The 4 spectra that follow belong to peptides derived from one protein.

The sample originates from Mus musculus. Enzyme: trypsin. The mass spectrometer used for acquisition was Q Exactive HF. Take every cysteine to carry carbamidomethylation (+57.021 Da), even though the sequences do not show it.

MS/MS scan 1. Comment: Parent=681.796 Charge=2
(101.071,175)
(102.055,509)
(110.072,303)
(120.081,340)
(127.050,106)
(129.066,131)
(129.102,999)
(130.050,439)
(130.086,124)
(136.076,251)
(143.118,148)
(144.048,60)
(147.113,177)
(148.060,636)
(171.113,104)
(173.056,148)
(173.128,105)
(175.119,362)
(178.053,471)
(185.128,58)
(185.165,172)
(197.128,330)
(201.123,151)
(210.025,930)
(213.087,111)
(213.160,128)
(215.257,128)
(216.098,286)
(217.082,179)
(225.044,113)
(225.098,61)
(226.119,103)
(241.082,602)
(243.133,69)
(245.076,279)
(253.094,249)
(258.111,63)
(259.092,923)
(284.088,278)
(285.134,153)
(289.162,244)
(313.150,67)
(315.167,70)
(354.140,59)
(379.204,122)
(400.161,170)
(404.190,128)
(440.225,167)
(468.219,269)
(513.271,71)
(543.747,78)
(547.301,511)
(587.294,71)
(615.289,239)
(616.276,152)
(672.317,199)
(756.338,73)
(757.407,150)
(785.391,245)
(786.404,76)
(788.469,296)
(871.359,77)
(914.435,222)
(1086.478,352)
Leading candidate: SKDHFGLEGDEE [99%]
Explained peaks: 259.092 [y2-H2O], 148.060 [y1], 102.055 [immonium E], 130.050 [y1-H2O], 1086.478 [b10], 120.081 [immonium F], 110.072 [immonium H], 468.219 [b4], 785.391 [b7], 615.289 [b5], 914.435 [b8], 672.317 [b6], 400.161 [internal DHF], 440.225 [a4], 543.747 [b10++], 587.294 [a5], 313.150 [b3-H2O]

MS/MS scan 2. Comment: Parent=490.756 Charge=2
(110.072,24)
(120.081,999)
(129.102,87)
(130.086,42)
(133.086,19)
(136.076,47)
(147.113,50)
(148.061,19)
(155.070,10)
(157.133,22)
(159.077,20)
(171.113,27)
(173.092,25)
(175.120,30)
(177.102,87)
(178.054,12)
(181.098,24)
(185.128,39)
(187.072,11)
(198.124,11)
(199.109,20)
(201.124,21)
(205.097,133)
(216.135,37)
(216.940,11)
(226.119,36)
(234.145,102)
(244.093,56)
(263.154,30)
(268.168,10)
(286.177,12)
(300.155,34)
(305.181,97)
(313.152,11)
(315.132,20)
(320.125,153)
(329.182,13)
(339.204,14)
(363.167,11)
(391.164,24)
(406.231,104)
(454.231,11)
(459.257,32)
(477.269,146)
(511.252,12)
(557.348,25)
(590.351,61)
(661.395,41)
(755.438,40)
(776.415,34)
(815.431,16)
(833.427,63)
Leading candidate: FGDAIATASK [99%]
Explained peaks: 120.081 [immonium F], 320.125 [b3], 477.269 [y5], 205.097 [b2], 406.231 [y4], 234.145 [y2], 305.181 [y3], 129.102 [y1-H2O], 177.102 [a2], 833.427 [y9], 590.351 [y6], 244.093 [internal GDA], 147.113 [y1], 130.086 [y1-NH3], 661.395 [y7], 185.128 [internal AI], 216.135 [y2-H2O], 776.415 [y8], 300.155 [internal DAI], 459.257 [y5-H2O], 173.092 [internal AT], 391.164 [b4], 157.133 [internal AI-CO], 159.077 [internal AS], 815.431 [y9-H2O], 286.177 [internal IAT], 187.072 [internal DA], 363.167 [a4]

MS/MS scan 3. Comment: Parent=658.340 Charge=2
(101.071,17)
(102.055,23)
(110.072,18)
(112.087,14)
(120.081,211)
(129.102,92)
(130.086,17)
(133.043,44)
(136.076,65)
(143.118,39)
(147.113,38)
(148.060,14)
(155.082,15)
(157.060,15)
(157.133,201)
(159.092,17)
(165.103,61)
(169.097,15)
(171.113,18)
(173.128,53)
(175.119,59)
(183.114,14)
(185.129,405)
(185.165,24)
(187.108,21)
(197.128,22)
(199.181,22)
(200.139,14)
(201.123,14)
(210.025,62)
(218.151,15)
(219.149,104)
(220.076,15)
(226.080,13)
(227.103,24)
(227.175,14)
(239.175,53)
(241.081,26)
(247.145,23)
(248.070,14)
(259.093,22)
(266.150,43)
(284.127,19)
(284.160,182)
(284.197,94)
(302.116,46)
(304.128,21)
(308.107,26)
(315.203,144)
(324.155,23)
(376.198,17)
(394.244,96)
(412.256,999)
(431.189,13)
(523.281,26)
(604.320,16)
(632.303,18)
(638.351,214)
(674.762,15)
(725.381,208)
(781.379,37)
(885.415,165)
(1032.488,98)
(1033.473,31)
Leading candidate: LAVFCSPEPPAK [99%]
Explained peaks: 412.256 [y4], 185.129 [b2], 638.351 [y6], 120.081 [immonium F], 725.381 [y7], 157.133 [a2], 885.415 [y8], 315.203 [y3], 219.149 [internal VF-CO], 1032.488 [y9], 394.244 [y4-H2O], 284.197 [b3], 129.102 [y1-H2O], 133.043 [immonium C(cam)], 266.150 [internal PPA], 143.118 [internal AV-CO], 147.113 [y1], 308.107 [internal FC], 227.103 [internal PE], 102.055 [immonium E], 247.145 [internal VF], 324.155 [internal PEP], 171.113 [internal AV], 130.086 [y1-NH3], 169.097 [internal PA], 220.076 [internal CS-CO], 218.151 [y2], 248.070 [internal CS], 201.123 [y2-NH3], 200.139 [y2-H2O]

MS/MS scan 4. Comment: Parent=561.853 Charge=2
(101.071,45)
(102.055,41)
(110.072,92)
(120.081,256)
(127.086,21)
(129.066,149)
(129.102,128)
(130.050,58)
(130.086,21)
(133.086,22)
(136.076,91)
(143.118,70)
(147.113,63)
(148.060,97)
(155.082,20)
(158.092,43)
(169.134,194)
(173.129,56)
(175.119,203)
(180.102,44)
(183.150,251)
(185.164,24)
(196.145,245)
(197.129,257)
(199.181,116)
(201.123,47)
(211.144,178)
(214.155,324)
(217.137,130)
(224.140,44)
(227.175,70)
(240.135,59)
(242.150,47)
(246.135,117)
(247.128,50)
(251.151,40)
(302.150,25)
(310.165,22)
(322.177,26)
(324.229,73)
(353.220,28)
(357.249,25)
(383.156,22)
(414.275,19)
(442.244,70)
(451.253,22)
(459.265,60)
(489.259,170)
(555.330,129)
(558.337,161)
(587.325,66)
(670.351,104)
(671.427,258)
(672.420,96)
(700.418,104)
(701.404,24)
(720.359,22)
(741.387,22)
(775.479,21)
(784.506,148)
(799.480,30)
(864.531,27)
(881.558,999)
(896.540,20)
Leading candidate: QIPLLVQGVR [99%]
Explained peaks: 881.558 [y8], 214.155 [a2], 671.427 [y6], 175.119 [y1], 558.337 [y5], 784.506 [y7], 324.229 [internal IPL], 442.244 [y4-NH3], 459.265 [y4], 242.150 [b2], 101.071 [a1], 224.140 [b2-H2O], 158.092 [y1-NH3], 864.531 [y8-NH3], 322.177 [b3-NH3], 775.479 [b7-NH3]

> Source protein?
Talin-1 (Tln1, P26039).